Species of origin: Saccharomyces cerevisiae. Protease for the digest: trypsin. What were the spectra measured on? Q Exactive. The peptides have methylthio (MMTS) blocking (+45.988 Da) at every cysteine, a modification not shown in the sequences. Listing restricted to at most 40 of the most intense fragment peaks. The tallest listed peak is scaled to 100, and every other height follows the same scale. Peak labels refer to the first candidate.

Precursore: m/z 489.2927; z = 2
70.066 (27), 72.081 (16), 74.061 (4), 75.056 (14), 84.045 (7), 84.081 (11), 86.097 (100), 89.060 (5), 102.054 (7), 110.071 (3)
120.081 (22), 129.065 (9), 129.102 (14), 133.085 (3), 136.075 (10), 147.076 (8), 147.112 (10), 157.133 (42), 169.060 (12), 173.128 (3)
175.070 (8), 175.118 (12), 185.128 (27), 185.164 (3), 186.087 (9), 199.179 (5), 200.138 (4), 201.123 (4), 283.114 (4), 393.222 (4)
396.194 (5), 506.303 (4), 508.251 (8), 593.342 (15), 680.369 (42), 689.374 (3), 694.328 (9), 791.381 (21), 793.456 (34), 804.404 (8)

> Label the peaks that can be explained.
175.118: y1+, 506.303: y4+, 593.342: y5+, 680.369: y6+, 793.456: y7+, 185.128: b2+, 157.133: a2+, 147.076: internal SS-CO, 173.128: internal LS-CO, 175.070: internal SS, 201.123: internal LS, 86.097: immonium L/I, 120.081: immonium F

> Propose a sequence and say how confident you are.
ALLSSFIAR (confident)

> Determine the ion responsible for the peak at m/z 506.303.
That peak, m/z 506.303, is y4+: the last 4 residues (FIAR), charge 1+.

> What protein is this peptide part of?
vacuole-related protein 17 (VAC17, P25591), residues 334 to 342.

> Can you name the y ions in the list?
y1, y4, y5, y6 and y7.

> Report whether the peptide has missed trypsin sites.
The peptide contains none.